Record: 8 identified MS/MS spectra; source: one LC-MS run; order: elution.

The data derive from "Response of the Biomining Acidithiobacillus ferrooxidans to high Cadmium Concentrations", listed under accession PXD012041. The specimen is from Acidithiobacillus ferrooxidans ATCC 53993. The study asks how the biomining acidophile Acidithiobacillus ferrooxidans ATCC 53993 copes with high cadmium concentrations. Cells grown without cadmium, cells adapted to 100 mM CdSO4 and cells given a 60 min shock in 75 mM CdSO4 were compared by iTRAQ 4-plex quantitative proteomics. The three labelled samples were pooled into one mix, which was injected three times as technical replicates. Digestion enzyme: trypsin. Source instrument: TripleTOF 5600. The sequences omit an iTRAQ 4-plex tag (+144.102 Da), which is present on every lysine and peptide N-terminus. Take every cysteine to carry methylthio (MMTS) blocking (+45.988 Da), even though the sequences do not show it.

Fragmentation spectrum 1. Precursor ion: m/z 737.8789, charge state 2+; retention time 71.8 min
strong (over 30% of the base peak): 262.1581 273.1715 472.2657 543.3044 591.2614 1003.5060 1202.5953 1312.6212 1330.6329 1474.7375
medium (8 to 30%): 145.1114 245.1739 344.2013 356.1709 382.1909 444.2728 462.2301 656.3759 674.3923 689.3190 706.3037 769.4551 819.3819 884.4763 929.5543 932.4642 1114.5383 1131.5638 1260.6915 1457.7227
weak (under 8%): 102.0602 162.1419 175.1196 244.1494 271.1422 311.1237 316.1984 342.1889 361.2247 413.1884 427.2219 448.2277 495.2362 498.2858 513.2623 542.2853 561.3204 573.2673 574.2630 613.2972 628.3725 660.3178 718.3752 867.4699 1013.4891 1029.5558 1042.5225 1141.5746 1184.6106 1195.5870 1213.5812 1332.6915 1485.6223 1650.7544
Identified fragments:
175.1196 → y1
462.2301 → y4
706.3037 → y6
819.3819 → y7
932.4642 → y8
1003.5060 → y9
1131.5638 → y10
1202.5953 → y11
273.1715 → b1
344.2013 → b2
472.2657 → b3
543.3044 → b4
656.3759 → b5
769.4551 → b6
573.2673 → y5-H2O
1114.5383 → y10-NH3
1184.6106 → y11-H2O
867.4699 → b7-NH3
1195.5870 → b10-H2O
245.1739 → a1
444.2728 → a3
271.1422 → AQA internal
Proposed sequence: QAQALLDEAESR
Estimated confidence: 0.99
Other candidates: none
Calculated monoisotopic mass: 1473.7545 Da; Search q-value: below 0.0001; From protein: Replicative DNA helicase (DN052_10415, A0A2W1KNH9)

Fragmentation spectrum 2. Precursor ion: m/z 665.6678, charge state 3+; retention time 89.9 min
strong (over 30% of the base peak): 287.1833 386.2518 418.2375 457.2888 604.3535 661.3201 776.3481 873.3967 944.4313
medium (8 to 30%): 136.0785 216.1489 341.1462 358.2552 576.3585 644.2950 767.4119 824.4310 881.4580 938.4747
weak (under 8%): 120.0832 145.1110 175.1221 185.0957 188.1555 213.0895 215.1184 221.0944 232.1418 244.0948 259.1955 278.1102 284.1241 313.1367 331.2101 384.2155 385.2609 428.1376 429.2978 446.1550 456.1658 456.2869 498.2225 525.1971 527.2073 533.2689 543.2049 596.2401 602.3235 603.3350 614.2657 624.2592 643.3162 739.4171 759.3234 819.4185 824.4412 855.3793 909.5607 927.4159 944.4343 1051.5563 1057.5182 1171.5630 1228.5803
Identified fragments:
175.1221 → y1
232.1418 → y2
331.2101 → y3
418.2375 → y4
533.2689 → y5
661.3201 → y6
776.3481 → y7
873.3967 → y8
944.4343 → y9
1057.5182 → y10
1171.5630 → y12
1228.5803 → y13
216.1489 → b1
287.1833 → b2
386.2518 → b3
457.2888 → b4
604.3535 → b5
767.4119 → b6
824.4412 → b7
881.4580 → b8
938.4747 → b9
1051.5563 → b10
643.3162 → y6-H2O
644.2950 → y6-NH3
759.3234 → y7-NH3
855.3793 → y8-H2O
927.4159 → y9-NH3
358.2552 → a3
576.3585 → a5
739.4171 → a6
278.1102 → YGG internal
284.1241 → APD internal
341.1462 → PDQ internal
456.1658 → PDQD internal
543.2049 → PDQDS internal
120.0832 → F immonium
136.0785 → Y immonium
Proposed sequence: AAVAFYGGGIAPDQDSVGR
Estimated confidence: 0.99
Other candidates: none
Calculated monoisotopic mass: 1993.9979 Da; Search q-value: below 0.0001; From protein: Dienelactone hydrolase family protein (DN052_14775, A0A2W1JZP9)

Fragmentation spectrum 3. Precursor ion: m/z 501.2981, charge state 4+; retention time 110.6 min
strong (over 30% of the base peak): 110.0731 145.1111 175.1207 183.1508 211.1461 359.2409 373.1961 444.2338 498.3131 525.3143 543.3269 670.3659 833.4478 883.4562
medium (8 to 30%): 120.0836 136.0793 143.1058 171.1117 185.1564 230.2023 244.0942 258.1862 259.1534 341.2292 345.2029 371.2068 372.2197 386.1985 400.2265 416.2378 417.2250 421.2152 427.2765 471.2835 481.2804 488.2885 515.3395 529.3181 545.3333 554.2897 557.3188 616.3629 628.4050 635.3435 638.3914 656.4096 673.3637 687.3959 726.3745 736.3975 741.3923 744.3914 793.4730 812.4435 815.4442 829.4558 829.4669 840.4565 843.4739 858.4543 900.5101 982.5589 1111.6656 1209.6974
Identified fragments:
175.1207 → y1
515.3395 → y4
687.3959 → y6
829.4669 → y8
900.5101 → y9
1209.6974 → y12
359.2409 → b2
543.3269 → b4
656.4096 → b5
793.4730 → b6
427.2765 → y3-NH3
498.3131 → y4-NH3
670.3659 → y6-NH3
741.3923 → y7-NH3
371.2068 → y7-NH3²⁺
812.4435 → y8-NH3
982.5589 → y10-NH3
341.2292 → b2-H2O
525.3143 → b4-H2O
638.3914 → b5-H2O
230.2023 → a1
171.1117 → VA internal
183.1508 → PL-CO internal
211.1461 → PL internal
244.0942 → AGD internal
110.0731 → H immonium
145.1111 → tag ion
Proposed sequence: LTPSLHPLVAAAGDALRR
Estimated confidence: 0.99
Other candidates: none
Calculated monoisotopic mass: 2001.1605 Da; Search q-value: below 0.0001; From protein: NAD(P)/FAD-dependent oxidoreductase (DN052_00415, A0A2W1KGR2)
Apparently also in the isolation window: GGNAIIPTFALER (3+, m/z 501.61): b2 259.1534, b3 373.1961, b4 444.2338, b5 557.3188, y6 736.3975

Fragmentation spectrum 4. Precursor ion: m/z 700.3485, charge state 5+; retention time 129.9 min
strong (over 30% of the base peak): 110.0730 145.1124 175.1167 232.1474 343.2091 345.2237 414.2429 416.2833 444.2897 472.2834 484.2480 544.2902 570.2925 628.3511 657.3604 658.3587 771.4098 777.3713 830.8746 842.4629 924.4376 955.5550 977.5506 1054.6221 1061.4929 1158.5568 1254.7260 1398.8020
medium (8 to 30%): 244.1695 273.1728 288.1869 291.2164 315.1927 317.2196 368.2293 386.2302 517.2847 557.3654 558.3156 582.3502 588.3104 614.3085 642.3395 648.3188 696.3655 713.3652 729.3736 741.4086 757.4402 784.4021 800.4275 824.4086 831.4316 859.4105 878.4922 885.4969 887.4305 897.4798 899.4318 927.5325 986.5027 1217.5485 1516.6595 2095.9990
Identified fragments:
175.1167 → y1
648.3188 → y6
777.3713 → y7
924.4376 → y8
1061.4929 → y9
1158.5568 → y10
713.3652 → y13²⁺
588.3104 → b5
830.8746 → b15²⁺
887.4305 → b16²⁺
414.2429 → y4-H2O
570.2925 → b5-H2O
110.0730 → H immonium
Proposed sequence: VAEGSSSGMQVRPDDLVTVLGPPHFESEVASR
Estimated confidence: 0.90
Other candidates: none
Calculated monoisotopic mass: 3496.7378 Da; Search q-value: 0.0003; From protein: Lon protease (lon-2, B7J6T4)

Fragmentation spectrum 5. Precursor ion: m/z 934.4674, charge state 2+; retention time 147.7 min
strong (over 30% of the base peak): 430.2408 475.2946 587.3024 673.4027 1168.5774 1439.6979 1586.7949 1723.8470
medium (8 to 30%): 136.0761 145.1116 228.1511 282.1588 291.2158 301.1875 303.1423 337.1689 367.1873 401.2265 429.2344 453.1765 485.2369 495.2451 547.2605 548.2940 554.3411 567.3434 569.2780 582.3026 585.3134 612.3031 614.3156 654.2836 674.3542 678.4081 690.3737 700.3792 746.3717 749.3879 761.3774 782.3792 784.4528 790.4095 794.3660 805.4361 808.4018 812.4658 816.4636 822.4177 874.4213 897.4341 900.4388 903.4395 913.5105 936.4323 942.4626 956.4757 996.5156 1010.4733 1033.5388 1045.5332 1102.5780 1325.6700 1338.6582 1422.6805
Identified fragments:
1168.5774 → y9
1586.7949 → y13
429.2344 → b2
587.3024 → b4
700.3792 → b5
136.0761 → Y immonium
Proposed sequence: HFTGLPEMVINYFR
Estimated confidence: 0.90
Other candidates: none
Calculated monoisotopic mass: 1866.9573 Da; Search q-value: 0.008; From protein: Glutamate synthase large subunit (DN052_03995, A0A2W1KSB4)

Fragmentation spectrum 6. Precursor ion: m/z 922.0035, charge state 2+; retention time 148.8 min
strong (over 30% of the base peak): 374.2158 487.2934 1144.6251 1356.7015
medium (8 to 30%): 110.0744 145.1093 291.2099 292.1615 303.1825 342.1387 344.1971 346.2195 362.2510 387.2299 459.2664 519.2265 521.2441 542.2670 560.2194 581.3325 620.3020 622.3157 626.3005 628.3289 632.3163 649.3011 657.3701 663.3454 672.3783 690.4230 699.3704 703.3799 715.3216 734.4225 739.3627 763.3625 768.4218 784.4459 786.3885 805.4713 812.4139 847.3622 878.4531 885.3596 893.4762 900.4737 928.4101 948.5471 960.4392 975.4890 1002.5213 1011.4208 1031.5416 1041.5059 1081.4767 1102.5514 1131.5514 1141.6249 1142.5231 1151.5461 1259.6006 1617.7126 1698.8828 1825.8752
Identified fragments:
690.4230 → y6
1031.5416 → y9
1144.6251 → y10
1356.7015 → y12
303.1825 → b2
374.2158 → b3
487.2934 → b4
699.3704 → b6
346.2195 → a3
145.1093 → tag ion
Proposed sequence: ASALPDLPEDFAIIAR
Estimated confidence: 0.90
Other candidates: none
Calculated monoisotopic mass: 1842.0009 Da; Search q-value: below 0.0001; From protein: RimK family alpha-L-glutamate ligase (DN052_09270, A0A2W1K1T7)

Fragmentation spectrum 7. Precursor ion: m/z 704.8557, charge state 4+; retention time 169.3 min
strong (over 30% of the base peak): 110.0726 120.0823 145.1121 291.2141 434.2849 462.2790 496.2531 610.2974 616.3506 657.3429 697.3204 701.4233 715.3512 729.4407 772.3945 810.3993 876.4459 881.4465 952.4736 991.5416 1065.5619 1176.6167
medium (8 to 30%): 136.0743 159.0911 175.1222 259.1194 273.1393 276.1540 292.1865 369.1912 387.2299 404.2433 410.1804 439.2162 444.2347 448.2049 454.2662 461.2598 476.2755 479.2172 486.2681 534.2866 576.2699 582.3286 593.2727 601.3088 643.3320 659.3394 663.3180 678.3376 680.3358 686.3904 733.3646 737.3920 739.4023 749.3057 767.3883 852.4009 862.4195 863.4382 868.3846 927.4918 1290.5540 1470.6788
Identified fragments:
175.1222 → y1
496.2531 → y4
610.2974 → y5
697.3204 → y6
810.3993 → y7
881.4465 → y8
952.4736 → y9
1065.5619 → y10
462.2790 → b3
616.3506 → b5
729.4407 → b6
991.5416 → b8
1176.6167 → b10
657.3429 → b11²⁺
876.4459 → b14²⁺
479.2172 → y4-NH3
593.2727 → y5-NH3
863.4382 → y8-H2O
434.2849 → a3
110.0726 → H immonium
120.0823 → F immonium
136.0743 → Y immonium
Proposed sequence: LGFPGLFDGQHYFQLAALSNGYTR
Estimated confidence: 0.99
Other candidates: none
Calculated monoisotopic mass: 2815.4204 Da; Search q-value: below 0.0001; From protein: SRPBCC domain-containing protein (DN052_10360, A0A2W1K282)

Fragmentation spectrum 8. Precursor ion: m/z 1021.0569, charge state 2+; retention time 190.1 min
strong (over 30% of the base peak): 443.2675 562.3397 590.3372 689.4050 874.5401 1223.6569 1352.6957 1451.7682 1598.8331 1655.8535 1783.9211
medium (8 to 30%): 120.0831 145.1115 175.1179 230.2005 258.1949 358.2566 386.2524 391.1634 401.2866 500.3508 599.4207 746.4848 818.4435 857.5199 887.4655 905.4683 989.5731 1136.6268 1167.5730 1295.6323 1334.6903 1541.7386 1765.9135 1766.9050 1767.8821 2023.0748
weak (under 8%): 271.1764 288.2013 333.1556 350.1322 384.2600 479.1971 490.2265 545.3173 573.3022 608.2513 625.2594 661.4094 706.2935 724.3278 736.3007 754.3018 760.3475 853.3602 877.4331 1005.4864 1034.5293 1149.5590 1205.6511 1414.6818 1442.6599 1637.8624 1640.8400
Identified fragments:
175.1179 → y1
288.2013 → y2
401.2866 → y3
500.3508 → y4
599.4207 → y5
746.4848 → y6
874.5401 → y7
989.5731 → y8
1136.6268 → y9
1223.6569 → y10
1352.6957 → y11
1451.7682 → y12
1598.8331 → y13
1655.8535 → y14
1783.9211 → y15
258.1949 → b1
386.2524 → b2
443.2675 → b3
590.3372 → b4
689.4050 → b5
818.4435 → b6
905.4683 → b7
1167.5730 → b9
1295.6323 → b10
1541.7386 → b12
1640.8400 → b13
271.1764 → y2-NH3
384.2600 → y3-NH3
857.5199 → y7-NH3
1205.6511 → y10-H2O
1334.6903 → y11-H2O
1637.8624 → y14-H2O
1765.9135 → y15-H2O
1766.9050 → y15-NH3
573.3022 → b4-NH3
887.4655 → b7-H2O
1034.5293 → b8-H2O
1149.5590 → b9-H2O
230.2005 → a1
358.2566 → a2
562.3397 → a4
661.4094 → a5
333.1556 → QGF internal
350.1322 → SFD internal
490.2265 → DQFV internal
120.0831 → F immonium
Proposed sequence: LQGFVESFDQFVVLLR
Estimated confidence: 0.99
Other candidates: none
Calculated monoisotopic mass: 2040.1166 Da; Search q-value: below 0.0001; From protein: RNA-binding protein Hfq (hfq, A0A2W1KGE5)